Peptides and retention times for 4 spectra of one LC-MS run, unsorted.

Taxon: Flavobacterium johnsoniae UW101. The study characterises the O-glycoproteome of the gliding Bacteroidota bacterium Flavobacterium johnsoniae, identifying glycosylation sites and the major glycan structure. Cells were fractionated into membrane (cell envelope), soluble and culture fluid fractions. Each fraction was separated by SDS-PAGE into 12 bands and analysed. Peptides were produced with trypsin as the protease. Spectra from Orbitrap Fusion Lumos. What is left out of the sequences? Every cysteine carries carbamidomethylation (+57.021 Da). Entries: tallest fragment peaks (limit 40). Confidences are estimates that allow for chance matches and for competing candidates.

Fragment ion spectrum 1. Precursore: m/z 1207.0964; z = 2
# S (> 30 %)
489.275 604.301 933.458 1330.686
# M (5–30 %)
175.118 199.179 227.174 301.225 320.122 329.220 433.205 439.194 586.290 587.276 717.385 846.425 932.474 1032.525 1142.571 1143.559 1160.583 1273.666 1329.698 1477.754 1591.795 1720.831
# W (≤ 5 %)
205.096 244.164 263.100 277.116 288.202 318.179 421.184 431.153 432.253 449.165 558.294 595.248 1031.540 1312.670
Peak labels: y1 +R = 175.118, y2 +L = 288.202, y4 +GS = 432.253, y6 +N[+0.9840]G = 604.301, y7 +I = 717.385, y8 +E = 846.425, y9 +S = 933.458, y10 +V = 1032.525, y11 +Q = 1160.583, y12 +L = 1273.666, y13 +G = 1330.686, y14 +F = 1477.754, y15 +N = 1591.795, y16 +E = 1720.831, b2 +LL = 227.174, y6-H2O = 586.290, y6-NH3 = 587.276, y11-H2O = 1142.571, y11-NH3 = 1143.559, y13-H2O = 1312.670, a2 = 199.179, internal GF = 205.096, internal FD = 263.100, internal FE = 277.116, internal FGL = 318.179, internal FDG = 320.122, internal LFDG = 433.205, internal DGFE = 449.165
Top candidate: LLFDGFENFGLQVSEIN[+0.9840]GGSLR, probability 99%
RT (min): 50.6

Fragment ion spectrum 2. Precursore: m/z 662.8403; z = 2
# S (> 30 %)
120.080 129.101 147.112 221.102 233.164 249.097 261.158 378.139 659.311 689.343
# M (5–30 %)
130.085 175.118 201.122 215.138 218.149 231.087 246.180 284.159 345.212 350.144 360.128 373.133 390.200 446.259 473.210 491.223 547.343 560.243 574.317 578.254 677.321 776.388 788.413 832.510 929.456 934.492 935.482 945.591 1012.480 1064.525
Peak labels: y1 +K = 147.112, y2 +A = 218.149, y4 +EV = 446.259, y5 +Q = 574.317, y6 +N[+0.9840] = 689.343, y7 +V = 788.413, y8 +F = 935.482, y9 +E = 1064.525, b2 +FL = 261.158, b3 +E = 390.200, y1-H2O = 129.101, y1-NH3 = 130.085, y2-NH3 = 201.122, a2 = 233.164, internal N[+0.9840]QE = 373.133, imm F = 120.080
Top candidate: FLEFVN[+0.9840]QEVAK, probability 98%
RT (min): 36.1

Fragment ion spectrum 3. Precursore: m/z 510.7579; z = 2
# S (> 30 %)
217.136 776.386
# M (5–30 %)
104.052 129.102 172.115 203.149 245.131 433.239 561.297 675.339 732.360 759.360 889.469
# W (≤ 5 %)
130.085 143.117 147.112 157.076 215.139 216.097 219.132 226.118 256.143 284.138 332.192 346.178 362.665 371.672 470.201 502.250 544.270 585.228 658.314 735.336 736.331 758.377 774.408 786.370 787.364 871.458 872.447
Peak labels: y1 +R[+28.0313] = 203.149, y2 +E = 332.192, y3 +T = 433.239, y4 +Q = 561.297, y5 +N = 675.339, y6 +T = 776.386, y7 +I = 889.469, b2 +MI = 245.131, b3 +T = 346.178, y4-NH3 = 544.270, y5-NH3 = 658.314, y6-H2O = 758.377, y6-NH3 = 759.360, y7-H2O = 871.458, y7-NH3 = 872.447, a2 = 217.136, p-NH3^2 = 502.250, internal IT = 215.139, internal TN = 216.097, imm M = 104.052
Top candidate: MITNQTER[+28.0313], probability 90%
RT (min): 22.7

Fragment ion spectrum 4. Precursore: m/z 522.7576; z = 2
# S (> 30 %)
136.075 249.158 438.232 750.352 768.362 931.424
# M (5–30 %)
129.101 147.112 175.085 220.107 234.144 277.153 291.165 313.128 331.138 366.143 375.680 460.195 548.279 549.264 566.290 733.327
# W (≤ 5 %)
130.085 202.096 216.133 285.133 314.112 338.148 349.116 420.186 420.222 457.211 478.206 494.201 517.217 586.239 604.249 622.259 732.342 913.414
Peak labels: y1 +K = 147.112, y2 +S = 234.144, y3 +G = 291.165, y4 +F = 438.232, y5 +Q = 566.290, y6 +W[+15.9949] = 768.362, y7 +Y = 931.424, b2 +LY = 277.153, y1-H2O = 129.101, y1-NH3 = 130.085, y2-H2O = 216.133, y4-H2O = 420.222, y5-H2O = 548.279, y5-NH3 = 549.264, y6-H2O = 750.352, y6-H2O^2 = 375.680, y7-H2O = 913.414, y7-H2O^2 = 457.211, a2 = 249.158, internal W[+15.9949]Q = 331.138, internal YW[+15.9949]-CO = 338.148, internal YW[+15.9949] = 366.143, internal QFGS = 420.186, internal W[+15.9949]QF = 478.206, internal YW[+15.9949]Q = 494.201, imm Y = 136.075
Top candidate: LYW[+15.9949]QFGSK, probability 90%
RT (min): 27.0